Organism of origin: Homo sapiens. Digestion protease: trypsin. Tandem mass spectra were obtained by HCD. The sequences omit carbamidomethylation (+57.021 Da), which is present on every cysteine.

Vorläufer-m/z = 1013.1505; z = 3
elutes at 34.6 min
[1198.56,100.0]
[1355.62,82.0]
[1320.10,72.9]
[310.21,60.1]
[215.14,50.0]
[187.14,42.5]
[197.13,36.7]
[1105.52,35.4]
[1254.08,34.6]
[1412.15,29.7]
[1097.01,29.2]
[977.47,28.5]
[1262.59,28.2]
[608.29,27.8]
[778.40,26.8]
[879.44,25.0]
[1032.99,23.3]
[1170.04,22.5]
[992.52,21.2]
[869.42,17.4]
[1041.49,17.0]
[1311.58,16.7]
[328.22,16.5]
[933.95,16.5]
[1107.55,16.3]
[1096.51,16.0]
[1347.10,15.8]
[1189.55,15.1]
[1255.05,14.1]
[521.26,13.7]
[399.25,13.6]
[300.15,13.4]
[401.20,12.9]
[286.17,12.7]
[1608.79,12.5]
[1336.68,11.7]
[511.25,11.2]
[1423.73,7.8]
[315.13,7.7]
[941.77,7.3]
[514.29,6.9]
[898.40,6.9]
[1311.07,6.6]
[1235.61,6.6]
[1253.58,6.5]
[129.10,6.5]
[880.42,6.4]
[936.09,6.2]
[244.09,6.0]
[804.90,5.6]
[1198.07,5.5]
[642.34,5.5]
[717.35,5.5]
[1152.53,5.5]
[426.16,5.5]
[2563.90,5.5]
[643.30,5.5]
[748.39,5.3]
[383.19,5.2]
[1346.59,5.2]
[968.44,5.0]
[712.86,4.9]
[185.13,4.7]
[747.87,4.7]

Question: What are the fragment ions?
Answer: 521.26 -> y5, 608.29 -> y6, 778.40 -> y8, 879.44 -> y9, 992.52 -> y10, 1107.55 -> y11, 1336.68 -> y13, 1423.73 -> y14, 747.87 -> y15++, 1608.79 -> y16, 804.90 -> y16++, 869.42 -> y17++, 933.95 -> y18++, 977.47 -> y19++, 1041.49 -> y20++, 1105.52 -> y21++, 1170.04 -> y22++, 1198.56 -> y23++, 1262.59 -> y24++, 1320.10 -> y25++, 1355.62 -> y26++, 1412.15 -> y27++, 941.77 -> y27+++, 215.14 -> b2, 328.22 -> b3, 399.25 -> b4, 514.29 -> b5, 642.34 -> b6, 129.10 -> y1-H2O, 968.44 -> y19-H2O++, 1032.99 -> y20-NH3++, 1096.51 -> y21-H2O++, 1097.01 -> y21-NH3++, 1189.55 -> y23-H2O++, 1253.58 -> y24-H2O++, 1254.08 -> y24-NH3++, 1311.07 -> y25-H2O++, 1311.58 -> y25-NH3++, 1346.59 -> y26-H2O++, 1347.10 -> y26-NH3++, 197.13 -> b2-H2O, 310.21 -> b3-H2O, 187.14 -> a2, 185.13 -> internal IA, 244.09 -> internal DQ, 286.17 -> internal TIA, 300.15 -> internal IAD, 315.13 -> internal ADQ, 401.20 -> internal TIAD

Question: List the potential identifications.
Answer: ITIADQGEQQSEENASTKN[Deamidated]LTGLSSGTEK
ID confidence: very high, 99%